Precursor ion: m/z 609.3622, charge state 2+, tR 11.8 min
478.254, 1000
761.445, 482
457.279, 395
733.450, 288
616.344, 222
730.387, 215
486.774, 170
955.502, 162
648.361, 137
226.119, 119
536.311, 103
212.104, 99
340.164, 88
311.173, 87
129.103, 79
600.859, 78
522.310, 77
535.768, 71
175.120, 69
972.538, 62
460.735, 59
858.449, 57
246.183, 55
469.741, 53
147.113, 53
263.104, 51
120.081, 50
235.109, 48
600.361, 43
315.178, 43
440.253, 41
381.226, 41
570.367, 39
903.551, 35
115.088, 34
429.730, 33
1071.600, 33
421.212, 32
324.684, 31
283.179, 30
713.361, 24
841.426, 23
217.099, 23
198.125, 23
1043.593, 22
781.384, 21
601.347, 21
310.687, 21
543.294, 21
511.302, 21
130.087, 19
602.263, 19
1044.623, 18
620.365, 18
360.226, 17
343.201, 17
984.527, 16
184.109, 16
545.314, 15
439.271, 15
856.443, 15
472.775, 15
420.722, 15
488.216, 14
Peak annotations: 147.113 = y1 +K, 246.183 = y2 +V, 360.226 = y3 +N, 457.279 = y4 +P, 570.367 = y5 +I, 903.551 = y8 +PVH, 315.178 = b3 +GTR, 511.302 = b5 +PV, 648.361 = b6 +H, 324.684 = b6++, 761.445 = b7 +I, 381.226 = b7++, 972.538 = b9 +PN, 486.774 = b9++, 536.311 = b10++ +V, 129.103 = y1-H2O, 130.087 = y1-NH3, 343.201 = y3-NH3, 439.271 = y4-H2O, 440.253 = y4-NH3, 620.365 = a6, 733.450 = a7, 600.361 = prec-H2O++, 184.109 = internal-PN-CO, 212.104 = internal-PN, 311.173 = internal-PNV
Rank 1: GTRPVHIPNVK (0.99)
Chemical formula: C54H92N18O14
Theoretical neutral mass: 1216.7040 Da
Cleavages seen: 7 of 10
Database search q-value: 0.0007
Precursor neutral mass: 1216.710 Da
Looks chimeric with: FDPQNPTKDR/2 at m/z 609.30, with 175.120 = y1, 263.104 = b2, 488.216 = b4, 602.263 = b5, 616.344 = y5, 730.387 = y6, 858.449 = y7, 955.502 = y8

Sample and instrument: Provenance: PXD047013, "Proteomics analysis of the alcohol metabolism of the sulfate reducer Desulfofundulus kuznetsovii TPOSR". Source species: Desulfofundulus sp. TPOSR. Sample details: strain: TPOSR (DSM 110707); genome: GCF_011393055.1; material: cells; treatment: methanol (20 mM) as electron donor; time: mid-exponential phase. enzyme=trypsin. Instrument: Orbitrap Exploris 480; fragmentation: HCD.